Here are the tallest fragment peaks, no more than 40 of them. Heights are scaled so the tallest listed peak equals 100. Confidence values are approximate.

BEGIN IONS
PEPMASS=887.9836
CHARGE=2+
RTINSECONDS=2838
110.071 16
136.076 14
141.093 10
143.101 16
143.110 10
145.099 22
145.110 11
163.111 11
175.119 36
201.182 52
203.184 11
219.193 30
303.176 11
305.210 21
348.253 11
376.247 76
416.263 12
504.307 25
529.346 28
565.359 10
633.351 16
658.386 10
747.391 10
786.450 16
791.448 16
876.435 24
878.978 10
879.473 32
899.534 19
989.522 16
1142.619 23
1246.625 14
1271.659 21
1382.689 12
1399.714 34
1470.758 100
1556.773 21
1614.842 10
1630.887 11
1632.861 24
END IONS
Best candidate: (itraq8)-AQENELQELLQR
P(correct): 60%
Other possibilities: (itraq8)-AQENEIQELLQR (prob. 40%)
The sequence fits with Ile and with Leu.
Assigned peaks (first sequence):
376.25,b1
175.12,y1
1399.71,y11
879.47,prec-NH3++
529.35,y4
504.31,b2
876.44,b5
1142.62,y9
1271.66,y10
305.21,whole tag
899.53,y7
633.35,b3
989.52,b6
786.45,y6
1246.63,b8
416.26,y3
1382.69,y11-NH3
303.18,y2
348.25,a1
658.39,y5
747.39,b4
878.98,prec-H2O++

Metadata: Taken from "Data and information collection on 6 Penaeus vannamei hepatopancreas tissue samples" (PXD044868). The analysed material came from Penaeus vannamei. Sample conditions: material: hepatopancreas; treatment: white spot syndrome virus infection; time: 12 h post infection. Digested with trypsin. The data come from Q Exactive HF.